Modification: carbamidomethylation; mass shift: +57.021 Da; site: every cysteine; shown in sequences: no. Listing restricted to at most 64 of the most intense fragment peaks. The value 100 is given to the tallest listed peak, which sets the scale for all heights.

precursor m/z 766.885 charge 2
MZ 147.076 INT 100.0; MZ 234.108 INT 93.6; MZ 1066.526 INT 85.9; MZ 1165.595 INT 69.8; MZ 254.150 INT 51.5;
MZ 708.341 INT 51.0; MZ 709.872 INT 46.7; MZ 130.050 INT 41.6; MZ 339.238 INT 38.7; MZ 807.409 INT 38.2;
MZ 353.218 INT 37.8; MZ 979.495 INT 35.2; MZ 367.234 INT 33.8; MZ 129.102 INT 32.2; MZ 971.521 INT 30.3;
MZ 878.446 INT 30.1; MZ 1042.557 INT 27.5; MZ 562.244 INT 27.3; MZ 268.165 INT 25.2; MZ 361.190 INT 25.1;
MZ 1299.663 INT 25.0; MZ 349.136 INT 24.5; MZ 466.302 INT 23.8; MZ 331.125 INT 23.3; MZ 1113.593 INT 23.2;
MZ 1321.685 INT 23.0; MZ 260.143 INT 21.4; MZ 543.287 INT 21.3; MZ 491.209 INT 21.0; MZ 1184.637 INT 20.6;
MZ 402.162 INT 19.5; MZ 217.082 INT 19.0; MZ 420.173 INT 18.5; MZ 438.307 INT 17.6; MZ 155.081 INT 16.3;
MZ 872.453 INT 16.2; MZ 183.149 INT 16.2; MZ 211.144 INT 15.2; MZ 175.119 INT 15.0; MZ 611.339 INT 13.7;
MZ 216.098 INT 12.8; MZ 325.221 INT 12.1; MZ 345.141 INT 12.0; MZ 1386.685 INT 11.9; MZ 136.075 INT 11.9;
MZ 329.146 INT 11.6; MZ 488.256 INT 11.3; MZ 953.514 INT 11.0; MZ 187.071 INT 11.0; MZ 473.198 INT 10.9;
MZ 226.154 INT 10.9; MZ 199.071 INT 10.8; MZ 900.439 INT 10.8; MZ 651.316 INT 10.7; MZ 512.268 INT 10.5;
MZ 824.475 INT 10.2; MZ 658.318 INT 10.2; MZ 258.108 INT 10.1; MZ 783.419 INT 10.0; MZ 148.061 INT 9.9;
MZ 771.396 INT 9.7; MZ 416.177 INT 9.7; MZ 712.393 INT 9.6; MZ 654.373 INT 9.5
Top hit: MKTPLTEAVAAADSQ
Reliability: 99%
Explained intensity: 47% | Measured neutral mass: 1531.755 Da | Termini: one end was not made by the enzyme
Identified fragments:
MZ 147.076 INT 100.0 "y1"; MZ 234.108 INT 93.6 "y2"; MZ 1066.526 INT 85.9 "none"; MZ 1165.595 INT 69.8 "none"; MZ 254.150 INT 51.5 "none";
MZ 708.341 INT 51.0 "none"; MZ 709.872 INT 46.7 "none"; MZ 130.050 INT 41.6 "y1-17"; MZ 339.238 INT 38.7 "none"; MZ 807.409 INT 38.2 "none";
MZ 353.218 INT 37.8 "none"; MZ 979.495 INT 35.2 "none"; MZ 367.234 INT 33.8 "none"; MZ 129.102 INT 32.2 "none"; MZ 971.521 INT 30.3 "b9";
MZ 878.446 INT 30.1 "none"; MZ 1042.557 INT 27.5 "b10"; MZ 562.244 INT 27.3 "y6"; MZ 268.165 INT 25.2 "none"; MZ 361.190 INT 25.1 "b3";
MZ 1299.663 INT 25.0 "b13"; MZ 349.136 INT 24.5 "y3"; MZ 466.302 INT 23.8 "none"; MZ 331.125 INT 23.3 "y3-18"; MZ 1113.593 INT 23.2 "b11";
MZ 1321.685 INT 23.0 "none"; MZ 260.143 INT 21.4 "b2"; MZ 543.287 INT 21.3 "none"; MZ 491.209 INT 21.0 "y5"; MZ 1184.637 INT 20.6 "b12";
MZ 402.162 INT 19.5 "y4-18"; MZ 217.082 INT 19.0 "y2-17"; MZ 420.173 INT 18.5 "y4"; MZ 438.307 INT 17.6 "none"; MZ 155.081 INT 16.3 "none";
MZ 872.453 INT 16.2 "b8"; MZ 183.149 INT 16.2 "internal-PL-28"; MZ 211.144 INT 15.2 "internal-PL"; MZ 175.119 INT 15.0 "none"; MZ 611.339 INT 13.7 "internal-PLTEAV";
MZ 216.098 INT 12.8 "y2-18"; MZ 325.221 INT 12.1 "none"; MZ 345.141 INT 12.0 "internal-AADS"; MZ 1386.685 INT 11.9 "b14"; MZ 136.075 INT 11.9 "none";
MZ 329.146 INT 11.6 "internal-AAAD"; MZ 488.256 INT 11.3 "none"; MZ 953.514 INT 11.0 "b9-18"; MZ 187.071 INT 11.0 "internal-AD"; MZ 473.198 INT 10.9 "y5-18";
MZ 226.154 INT 10.9 "none"; MZ 199.071 INT 10.8 "none"; MZ 900.439 INT 10.8 "none"; MZ 651.316 INT 10.7 "none"; MZ 512.268 INT 10.5 "internal-PLTEA";
MZ 824.475 INT 10.2 "none"; MZ 658.318 INT 10.2 "none"; MZ 258.108 INT 10.1 "internal-AAD"; MZ 783.419 INT 10.0 "none"; MZ 148.061 INT 9.9 "none";
MZ 771.396 INT 9.7 "none"; MZ 416.177 INT 9.7 "none"; MZ 712.393 INT 9.6 "none"; MZ 654.373 INT 9.5 "b6-18"

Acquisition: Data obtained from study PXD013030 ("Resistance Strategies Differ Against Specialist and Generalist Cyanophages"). Sample details: organism: Synechococcus; treatment: cyanophage infection. Proteins were proteolysed with trypsin. The instrument was Q Exactive, and the fragmentation method was HCD.